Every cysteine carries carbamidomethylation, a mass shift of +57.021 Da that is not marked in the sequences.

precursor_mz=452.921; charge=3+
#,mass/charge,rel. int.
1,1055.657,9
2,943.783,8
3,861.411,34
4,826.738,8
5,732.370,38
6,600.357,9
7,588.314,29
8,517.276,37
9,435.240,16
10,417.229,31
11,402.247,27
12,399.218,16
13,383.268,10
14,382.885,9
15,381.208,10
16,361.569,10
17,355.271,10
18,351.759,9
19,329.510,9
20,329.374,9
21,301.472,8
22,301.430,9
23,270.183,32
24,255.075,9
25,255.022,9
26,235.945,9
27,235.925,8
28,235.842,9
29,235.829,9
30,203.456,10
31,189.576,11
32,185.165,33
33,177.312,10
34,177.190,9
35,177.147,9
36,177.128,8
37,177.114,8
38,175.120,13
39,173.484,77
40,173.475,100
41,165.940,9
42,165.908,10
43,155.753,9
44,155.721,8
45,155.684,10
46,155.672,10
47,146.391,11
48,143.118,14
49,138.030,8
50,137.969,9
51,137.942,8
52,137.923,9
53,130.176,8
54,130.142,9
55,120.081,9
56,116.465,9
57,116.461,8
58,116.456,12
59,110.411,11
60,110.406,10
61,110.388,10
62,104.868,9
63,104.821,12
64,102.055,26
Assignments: y7+ = 732.370; y4+ = 517.276; y8+ = 861.411; a2+ = 185.165; b3+ = 270.183; y5+ = 588.314; y3+ = 402.247; E immonium = 102.055; y1+ = 175.120; a4+ = 355.271; b4+ = 383.268
Peptide candidates: {"IVGLIEGSADQVR": "confident"}
Mods: none
Bond coverage: 8 of 12
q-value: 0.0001
From protein: Methyl-accepting chemotaxis protein (DVU_0608, Q72EH0)
Position in protein: 604-616
Species: Nitratidesulfovibrio vulgaris
Neutral mass: 1355.741 Da
Stretches of unproven order: I1-G3, G7-S8, Q11-V12

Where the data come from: organism=Nitratidesulfovibrio vulgaris str. Hildenborough. Sample details: strain: Hildenborough DSM 644; material: whole cell pellet; treatment: no sulfamethoxazole; dose: 0 µM; medium: hydrogen, acetate, sulfate; time: day 31, late stationary phase; extract: tryptic digest of crude extract. The peptides result from digestion with trypsin. Peptides were fragmented with HCD and the spectra were recorded on Orbitrap Fusion.